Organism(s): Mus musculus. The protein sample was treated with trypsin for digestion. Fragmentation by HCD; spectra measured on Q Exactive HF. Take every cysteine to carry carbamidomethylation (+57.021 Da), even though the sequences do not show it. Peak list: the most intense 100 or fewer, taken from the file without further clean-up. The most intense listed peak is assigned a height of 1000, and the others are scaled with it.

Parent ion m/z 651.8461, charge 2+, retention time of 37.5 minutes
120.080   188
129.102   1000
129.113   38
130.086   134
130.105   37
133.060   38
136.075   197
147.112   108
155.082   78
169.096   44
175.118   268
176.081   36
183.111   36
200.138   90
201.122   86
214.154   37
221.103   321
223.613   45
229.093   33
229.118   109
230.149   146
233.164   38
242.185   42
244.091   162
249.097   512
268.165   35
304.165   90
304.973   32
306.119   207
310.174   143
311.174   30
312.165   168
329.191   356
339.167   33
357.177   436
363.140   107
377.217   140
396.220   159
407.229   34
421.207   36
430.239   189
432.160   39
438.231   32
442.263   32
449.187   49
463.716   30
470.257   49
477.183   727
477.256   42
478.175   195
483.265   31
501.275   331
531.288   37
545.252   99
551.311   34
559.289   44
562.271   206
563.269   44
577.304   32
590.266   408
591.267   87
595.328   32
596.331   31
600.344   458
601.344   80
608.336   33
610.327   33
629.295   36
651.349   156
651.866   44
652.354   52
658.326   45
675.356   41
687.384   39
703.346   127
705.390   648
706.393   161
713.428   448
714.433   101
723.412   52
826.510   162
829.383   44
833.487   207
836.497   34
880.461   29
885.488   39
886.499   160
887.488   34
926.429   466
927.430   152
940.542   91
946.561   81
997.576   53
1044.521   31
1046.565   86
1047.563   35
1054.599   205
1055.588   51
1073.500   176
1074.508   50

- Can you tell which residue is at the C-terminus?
  Arginine [R].

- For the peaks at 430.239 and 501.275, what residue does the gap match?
  Difference 71.036, in line with alanine (A) (residue mass 71.037).

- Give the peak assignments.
  m/z 175.12: y1 +R
m/z 329.19: y3 +PG
m/z 430.24: y4 +T
m/z 501.28: y5 +A
m/z 600.34: y6 +V
m/z 713.43: y7 +I
m/z 826.51: y8 +I
m/z 997.58: y10 +GN
m/z 1054.60: y11 +G
m/z 249.10: b2 +(pyro)-QH
m/z 306.12: b3 +G
m/z 363.14: b4 +G
m/z 477.18: b5 +N
m/z 590.27: b6 +I
m/z 703.35: b7 +I
m/z 312.17: y3-NH3
m/z 483.27: y5-H2O
m/z 221.10: a2
m/z 449.19: a5
m/z 562.27: a6
m/z 675.36: a7
m/z 155.08: int. PG
m/z 229.09: int. GGN
m/z 129.11: imm(R)
m/z 563.27: a6 M+1
m/z 591.27: b6 M+1
m/z 601.34: y6 M+1
m/z 714.43: y7 M+1

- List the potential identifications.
  (pyro)-QHGGNIIVATPGR
P(correct): 99%
Likely interfering peptide: TKFPAEQYYR, 2+, precursor 651.83. Ions: b2 230.15, b3 377.22, y6 829.38, y7 926.43, y8 1073.50